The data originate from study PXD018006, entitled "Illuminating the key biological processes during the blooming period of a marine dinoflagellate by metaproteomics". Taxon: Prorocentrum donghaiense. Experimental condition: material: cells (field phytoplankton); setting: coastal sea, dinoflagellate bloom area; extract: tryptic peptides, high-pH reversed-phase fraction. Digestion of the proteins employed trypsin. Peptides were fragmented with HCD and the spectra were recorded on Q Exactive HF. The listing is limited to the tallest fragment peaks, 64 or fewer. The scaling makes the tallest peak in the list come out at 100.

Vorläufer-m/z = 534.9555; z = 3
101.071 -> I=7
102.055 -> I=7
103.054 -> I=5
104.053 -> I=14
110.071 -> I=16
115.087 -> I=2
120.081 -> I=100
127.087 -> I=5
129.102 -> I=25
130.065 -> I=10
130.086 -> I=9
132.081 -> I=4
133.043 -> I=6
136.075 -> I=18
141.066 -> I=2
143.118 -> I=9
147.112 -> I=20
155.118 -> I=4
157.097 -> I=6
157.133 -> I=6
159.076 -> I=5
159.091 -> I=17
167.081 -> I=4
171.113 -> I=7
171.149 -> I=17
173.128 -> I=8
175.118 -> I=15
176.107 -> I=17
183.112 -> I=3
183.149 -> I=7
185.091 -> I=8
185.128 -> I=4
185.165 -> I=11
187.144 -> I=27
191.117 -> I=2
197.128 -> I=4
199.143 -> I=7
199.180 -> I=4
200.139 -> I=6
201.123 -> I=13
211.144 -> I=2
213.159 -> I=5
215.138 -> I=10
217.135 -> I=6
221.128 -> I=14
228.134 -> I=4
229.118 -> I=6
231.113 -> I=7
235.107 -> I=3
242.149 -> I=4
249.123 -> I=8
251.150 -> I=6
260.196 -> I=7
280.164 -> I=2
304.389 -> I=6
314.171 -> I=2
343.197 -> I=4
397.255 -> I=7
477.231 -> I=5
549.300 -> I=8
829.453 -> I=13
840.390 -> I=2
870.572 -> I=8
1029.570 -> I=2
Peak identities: 120.081: imm F, 129.102: y1-H2O, 147.112: y1, 110.071: imm H, 221.128: a2, 829.453: y7, 130.086: y1-NH3, 249.123: b2, 231.113: b2-H2O, 102.055: imm E, 397.255: y3, 260.196: y2, 477.231: b4, 1029.570: y9
Possible identities:
* FTLDPSLGEFVHIK [99%]
Mods: none; Chemical formula: C76H115N17O21; Monoisotopic mass: 1601.8453 Da; Precursor mass error: -0.4 ppm; Precursor neutral mass: 1601.845 Da; Stretches of unproven order: F1-T2, L3-D4, S6-L7, G8-V11